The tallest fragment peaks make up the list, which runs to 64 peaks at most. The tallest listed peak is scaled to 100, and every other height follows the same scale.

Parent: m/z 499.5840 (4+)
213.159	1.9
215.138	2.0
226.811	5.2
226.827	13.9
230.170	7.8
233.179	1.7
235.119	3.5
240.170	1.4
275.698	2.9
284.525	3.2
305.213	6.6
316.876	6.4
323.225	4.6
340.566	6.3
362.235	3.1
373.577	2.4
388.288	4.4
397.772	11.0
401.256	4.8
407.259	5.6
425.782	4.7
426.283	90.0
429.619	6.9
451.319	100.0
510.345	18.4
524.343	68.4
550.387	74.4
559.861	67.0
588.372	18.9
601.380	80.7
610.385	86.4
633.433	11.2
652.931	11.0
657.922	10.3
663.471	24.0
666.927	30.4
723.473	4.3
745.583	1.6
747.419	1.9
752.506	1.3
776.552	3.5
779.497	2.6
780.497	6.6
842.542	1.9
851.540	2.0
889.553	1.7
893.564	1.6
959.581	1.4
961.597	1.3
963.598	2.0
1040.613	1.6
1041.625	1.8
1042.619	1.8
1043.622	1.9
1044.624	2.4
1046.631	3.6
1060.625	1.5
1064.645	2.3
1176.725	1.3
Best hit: [TMTpro]-GK[TMTpro]GPVATLLVK[TMTpro], 99%
Modifications: a TMTpro tag on the N-terminus, a TMTpro tag on K2 and a TMTpro tag on K11; Formula: C74[13C]21H166N16[15N]6O22; Calculated mass: 1994.3074 Da; Explained intensity: 78%; From protein: Translation initiation factor IF-2 (infB, Q6MMS6); Protein's organism: Bdellovibrio bacteriovorus; Order not fixed by the main ion series: P4-V5
Marked peaks:
  451.32 y1+
  426.28 b3++
  610.39 b7++
  601.38 b7-H2O++
  550.39 y2+
  524.34 b5++
  559.86 b6++
  666.93 b8++
  663.47 y3+
  397.77 b2++
  657.92 b8-H2O++
  305.21 cleaved tag
  723.47 b9++
  776.55 y4+
  362.24 b1+
  275.70 y2++
  215.14 TL internal
  213.16 LV internal

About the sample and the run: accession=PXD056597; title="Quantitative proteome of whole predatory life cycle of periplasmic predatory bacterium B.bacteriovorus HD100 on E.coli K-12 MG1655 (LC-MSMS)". Origin (species): Bdellovibrio bacteriovorus HD100. The peptides come from proteins digested with trypsin. The instrument in this experiment was Orbitrap Fusion Lumos.